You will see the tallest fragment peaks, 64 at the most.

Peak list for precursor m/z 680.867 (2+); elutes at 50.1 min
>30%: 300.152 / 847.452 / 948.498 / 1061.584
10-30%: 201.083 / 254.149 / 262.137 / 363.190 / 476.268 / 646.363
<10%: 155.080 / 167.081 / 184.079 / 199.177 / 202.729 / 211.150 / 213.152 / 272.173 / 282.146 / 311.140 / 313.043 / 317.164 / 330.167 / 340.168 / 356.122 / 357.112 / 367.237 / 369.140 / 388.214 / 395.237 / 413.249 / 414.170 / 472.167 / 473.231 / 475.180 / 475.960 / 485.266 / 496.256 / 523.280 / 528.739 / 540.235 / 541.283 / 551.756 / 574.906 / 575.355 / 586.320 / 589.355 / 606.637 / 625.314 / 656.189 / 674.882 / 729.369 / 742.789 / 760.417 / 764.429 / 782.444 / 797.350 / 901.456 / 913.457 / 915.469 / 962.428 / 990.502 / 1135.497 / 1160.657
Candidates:
1. EAVITSNGLLTDK (99%)
Calculated mass: 1359.7246 Da
Share of listed intensity explained: 51%
Source protein: Alpha-aminoadipic semialdehyde synthase, mitochondrial (Aass_predicted, A6IE72)
Protein positions: 101-113
Protein's organism: Rattus norvegicus
Precursor neutral mass: 1359.719 Da
Fragment matches: y(2) (262.14), y(3) (363.19), y(4) (476.27), y(5) (589.36), y(7) (760.42), y(8) (847.45), y(9) (948.50), y(10) (1061.58), y(11) (1160.66), b(3) (300.15), b(3)-H2O (282.15), LTD internal (330.17)

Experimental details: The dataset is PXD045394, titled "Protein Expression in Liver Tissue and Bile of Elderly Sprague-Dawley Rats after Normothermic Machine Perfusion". Material from Rattus norvegicus was analysed. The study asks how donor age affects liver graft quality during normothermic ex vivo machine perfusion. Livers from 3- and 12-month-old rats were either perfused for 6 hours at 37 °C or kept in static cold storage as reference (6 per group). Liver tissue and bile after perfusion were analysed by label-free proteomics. The sample: strain: Sprague-Dawley; material: liver tissue. Enzyme: trypsin. Tandem mass spectra were obtained on impact II.